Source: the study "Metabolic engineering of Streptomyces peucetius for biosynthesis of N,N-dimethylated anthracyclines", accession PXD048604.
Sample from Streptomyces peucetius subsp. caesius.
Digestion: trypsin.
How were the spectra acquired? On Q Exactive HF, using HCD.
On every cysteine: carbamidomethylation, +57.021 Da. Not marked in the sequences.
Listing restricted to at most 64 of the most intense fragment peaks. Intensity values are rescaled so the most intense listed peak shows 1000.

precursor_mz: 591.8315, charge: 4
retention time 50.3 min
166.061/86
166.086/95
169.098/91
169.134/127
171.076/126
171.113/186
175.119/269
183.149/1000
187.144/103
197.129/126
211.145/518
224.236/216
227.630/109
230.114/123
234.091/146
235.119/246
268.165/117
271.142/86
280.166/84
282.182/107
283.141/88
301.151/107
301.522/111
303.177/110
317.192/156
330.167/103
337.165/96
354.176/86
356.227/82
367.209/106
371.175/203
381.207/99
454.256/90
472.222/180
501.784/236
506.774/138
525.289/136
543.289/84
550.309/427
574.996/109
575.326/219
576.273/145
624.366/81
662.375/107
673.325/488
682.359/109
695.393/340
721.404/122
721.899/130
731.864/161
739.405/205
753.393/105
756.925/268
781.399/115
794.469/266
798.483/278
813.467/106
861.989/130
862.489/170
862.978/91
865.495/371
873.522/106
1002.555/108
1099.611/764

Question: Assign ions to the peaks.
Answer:
b2 171.113
y1 175.119
y4++ 227.630
b3 268.165
internal APL 282.182
internal ATQ-H2O 283.141
internal ATQ 301.151
y3 317.192
y11+++ 367.209
internal PLC 371.175
y4 454.256
internal PLCT 472.222
y10++ 501.784
y5 525.289
y11++ 550.309
y17+++ 574.996
internal PHAVGL 575.326
internal PLCTPL 682.359
y7 695.393
y14++ 721.404
y15++ 756.925
y8 794.469
y16++ 813.467
y17++ 861.989
y17++ isotope 862.489
y9 865.495
y10 1002.555
y11 1099.611

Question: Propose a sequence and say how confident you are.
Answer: VAPLCTPLATQLPHAVGLAHAAR 0.99

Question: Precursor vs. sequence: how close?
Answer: m/z calculated: 591.8297. Resulting error: +3.1 ppm.

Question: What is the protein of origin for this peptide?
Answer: Pyruvate dehydrogenase (Acetyl-transferring) E1 component subunit alpha (pdhA, A0ABY6IHU1), residues 145 to 167.

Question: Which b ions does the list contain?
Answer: b2 and b3.